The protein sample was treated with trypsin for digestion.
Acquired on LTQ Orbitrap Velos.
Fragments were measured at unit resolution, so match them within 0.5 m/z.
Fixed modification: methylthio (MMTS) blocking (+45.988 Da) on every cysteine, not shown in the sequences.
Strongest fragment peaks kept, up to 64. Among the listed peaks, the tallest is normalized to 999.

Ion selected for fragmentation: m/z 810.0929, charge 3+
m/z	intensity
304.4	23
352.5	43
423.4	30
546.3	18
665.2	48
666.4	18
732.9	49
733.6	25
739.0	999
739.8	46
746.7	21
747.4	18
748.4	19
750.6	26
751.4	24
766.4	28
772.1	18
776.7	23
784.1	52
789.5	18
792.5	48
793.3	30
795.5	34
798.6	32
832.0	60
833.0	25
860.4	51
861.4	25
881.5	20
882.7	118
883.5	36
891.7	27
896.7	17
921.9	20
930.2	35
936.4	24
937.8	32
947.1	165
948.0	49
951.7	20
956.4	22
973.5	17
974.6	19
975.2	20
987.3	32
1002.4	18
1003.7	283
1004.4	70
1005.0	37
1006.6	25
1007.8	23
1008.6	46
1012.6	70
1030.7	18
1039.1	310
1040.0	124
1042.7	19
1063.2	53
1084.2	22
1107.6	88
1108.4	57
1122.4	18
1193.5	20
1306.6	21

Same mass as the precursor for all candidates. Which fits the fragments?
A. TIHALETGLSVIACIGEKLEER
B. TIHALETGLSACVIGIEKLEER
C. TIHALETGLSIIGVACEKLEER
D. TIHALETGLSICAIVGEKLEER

Best fit: A

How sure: 0.99
Fragment ions: {"860.4": "y7", "832.0": "y15++", "882.7": "y16++", "947.1": "y17++", "1003.7": "y18++", "1039.1": "y19++", "1107.6": "y20++", "739.0": "y20+++", "665.2": "b6", "766.4": "b7", "936.4": "b9", "1063.2": "b20++", "861.4": "y7 13C"}